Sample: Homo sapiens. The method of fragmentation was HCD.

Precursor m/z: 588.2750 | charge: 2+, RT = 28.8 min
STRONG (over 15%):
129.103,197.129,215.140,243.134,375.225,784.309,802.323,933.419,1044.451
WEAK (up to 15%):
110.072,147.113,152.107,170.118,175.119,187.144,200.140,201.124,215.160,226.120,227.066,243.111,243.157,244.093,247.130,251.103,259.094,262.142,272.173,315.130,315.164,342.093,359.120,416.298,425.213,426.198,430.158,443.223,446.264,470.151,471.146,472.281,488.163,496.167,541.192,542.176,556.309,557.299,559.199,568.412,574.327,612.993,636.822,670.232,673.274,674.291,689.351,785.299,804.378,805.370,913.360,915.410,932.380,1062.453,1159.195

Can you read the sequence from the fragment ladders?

The precursor m/z of 588.2750 at charge 2+ translates to a neutral mass of 1174.535 Da.

The y series goes from the C-terminus, and its starting value is water plus a proton (19.018):
y2 247.130: +228.112 = a gap that could be D + L/I, or E + V, or M + P
y3 375.225: +128.095 = K
y4 446.264: +71.039 = A
y5 574.327: +128.063 = Q
y6 689.351: +115.024 = D
y7 804.378: +115.027 = D
y8 933.419: +129.041 = E
y9 1062.453: +129.034 = E
The whole peptide (MH+) lies 113.09 above the last y ion, matching L/I

The b series goes from the N-terminus, and its starting value is a proton (1.007):
b2 243.134: +242.127 = a gap that could be E + L/I, or K + N
b? 1044.451: +801.317 = a gap, left open
Whole peptide (MH+, less water) minus the last b ion: 113.08 = L/I

From b 1044.451, y 247.130 and the neutral mass: 115.03 = D

The peptide comes out as LEEDDQAKDI, calculated mass 1174.535 Da. The ladders do not distinguish L from I.

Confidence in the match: very strong
Interpreted peaks: y2 +DI = 247.130 | y3 +K = 375.225 | y4 +A = 446.264 | y5 +Q = 574.327 | y6 +D = 689.351 | y7 +D = 804.378 | y8 +E = 933.419 | y9 +E = 1062.453 | b2 +LE = 243.134 | b9 = 1044.451 | y5-18 = 556.309 | y5-17 = 557.299 | y8-18 = 915.410 | b7-17 = 784.309 | a2 = 215.140 | int. AK = 200.140 | int. DQ = 244.093 | int. EE = 259.094 | int. DQA = 315.130 | int. DDQ = 359.120 | int. DDQA = 430.158 | int. DQAK = 443.223 | int. EDDQ = 488.163